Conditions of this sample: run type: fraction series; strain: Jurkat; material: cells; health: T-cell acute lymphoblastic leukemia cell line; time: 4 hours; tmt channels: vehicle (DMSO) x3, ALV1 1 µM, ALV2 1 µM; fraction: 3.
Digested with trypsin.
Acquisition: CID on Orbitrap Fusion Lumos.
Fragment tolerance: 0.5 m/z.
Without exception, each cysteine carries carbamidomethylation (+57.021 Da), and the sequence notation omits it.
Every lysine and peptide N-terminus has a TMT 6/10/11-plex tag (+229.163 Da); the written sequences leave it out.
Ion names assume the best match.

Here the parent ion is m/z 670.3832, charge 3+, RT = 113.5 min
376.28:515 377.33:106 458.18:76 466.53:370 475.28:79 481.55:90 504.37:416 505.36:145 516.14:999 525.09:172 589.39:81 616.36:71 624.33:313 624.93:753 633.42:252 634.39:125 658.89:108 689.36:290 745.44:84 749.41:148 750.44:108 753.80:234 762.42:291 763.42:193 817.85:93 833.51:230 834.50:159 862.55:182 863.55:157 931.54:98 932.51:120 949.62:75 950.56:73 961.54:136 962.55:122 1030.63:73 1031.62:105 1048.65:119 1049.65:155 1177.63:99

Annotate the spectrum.
376.28 -> y(1) +K, 504.37 -> y(2) +Q, 633.42 -> y(3) +E, 762.42 -> y(4) +E, 833.51 -> y(5) +A, 961.54 -> y(6) +Q, 481.55 -> y(6)²⁺, 749.41 -> b(5), 862.55 -> b(6) +L, 949.62 -> b(7) +S, 475.28 -> b(7)²⁺, 1048.65 -> b(8) +V, 525.09 -> b(8)²⁺, 624.33 -> b(10)²⁺ +QA, 689.36 -> b(11)²⁺ +E, 753.80 -> b(12)²⁺ +E, 817.85 -> b(13)²⁺ +Q, 616.36 -> y(3)-NH3, 745.44 -> y(4)-NH3, 931.54 -> b(7)-H2O, 466.53 -> b(7)-H2O²⁺, 1030.63 -> b(8)-H2O, 516.14 -> b(8)-H2O²⁺, 377.33 -> y(1) 13C, 505.36 -> y(2) 13C, 634.39 -> y(3) 13C, 834.50 -> y(5) 13C

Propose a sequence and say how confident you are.
ATAYILSVQAEEQK (99%)

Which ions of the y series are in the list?
y1, y2, y3, y4, y5 and y6.